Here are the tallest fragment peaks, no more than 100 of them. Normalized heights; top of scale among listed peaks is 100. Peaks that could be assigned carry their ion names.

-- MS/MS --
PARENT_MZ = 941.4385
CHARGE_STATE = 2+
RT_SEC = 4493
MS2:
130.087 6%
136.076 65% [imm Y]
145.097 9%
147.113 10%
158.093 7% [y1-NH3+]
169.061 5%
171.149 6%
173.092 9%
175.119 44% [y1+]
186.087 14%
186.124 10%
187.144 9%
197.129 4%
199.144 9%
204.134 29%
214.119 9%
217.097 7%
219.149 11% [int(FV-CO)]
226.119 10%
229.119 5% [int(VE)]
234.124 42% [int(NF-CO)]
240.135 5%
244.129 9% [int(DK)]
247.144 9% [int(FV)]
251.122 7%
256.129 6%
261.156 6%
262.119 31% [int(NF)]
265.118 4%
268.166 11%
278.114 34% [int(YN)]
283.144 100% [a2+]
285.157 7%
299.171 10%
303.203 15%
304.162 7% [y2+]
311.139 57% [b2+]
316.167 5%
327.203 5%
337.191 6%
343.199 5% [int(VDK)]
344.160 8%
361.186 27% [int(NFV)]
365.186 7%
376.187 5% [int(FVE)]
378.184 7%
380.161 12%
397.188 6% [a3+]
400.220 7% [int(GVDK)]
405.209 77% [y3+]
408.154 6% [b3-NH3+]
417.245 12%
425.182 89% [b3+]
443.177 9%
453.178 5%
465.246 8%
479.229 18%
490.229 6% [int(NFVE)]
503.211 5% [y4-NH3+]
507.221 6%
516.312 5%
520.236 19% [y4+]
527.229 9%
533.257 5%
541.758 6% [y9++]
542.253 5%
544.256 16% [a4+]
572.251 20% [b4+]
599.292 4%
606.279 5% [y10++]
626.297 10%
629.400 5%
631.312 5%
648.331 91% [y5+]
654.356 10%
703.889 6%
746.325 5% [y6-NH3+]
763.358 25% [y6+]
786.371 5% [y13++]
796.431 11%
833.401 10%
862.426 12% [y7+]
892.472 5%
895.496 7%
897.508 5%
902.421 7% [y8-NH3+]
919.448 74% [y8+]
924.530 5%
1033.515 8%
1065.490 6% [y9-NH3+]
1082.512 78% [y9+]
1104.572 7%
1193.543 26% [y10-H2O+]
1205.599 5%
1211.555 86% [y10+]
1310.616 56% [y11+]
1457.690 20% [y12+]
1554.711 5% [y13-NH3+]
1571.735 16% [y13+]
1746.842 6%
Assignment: FYNFVEYGVDKDTER [very strong]
PTMs: none; Molecular formula: C86H120N20O28; Theoretical neutral mass: 1880.8581 Da; Precursor error: +2.3 ppm; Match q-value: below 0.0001; From protein: Serine hydroxymethyltransferase (glyA, P66803); Order taken from the database: F1-Y2

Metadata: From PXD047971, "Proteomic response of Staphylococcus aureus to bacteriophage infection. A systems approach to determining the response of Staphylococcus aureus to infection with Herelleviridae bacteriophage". Biological source: Staphylococcus aureus. Conditions of this sample: strain: SA191REV (sequence type 239); material: cells; medium: LB. The digest was prepared with trypsin. Instrument used: Q Exactive HF.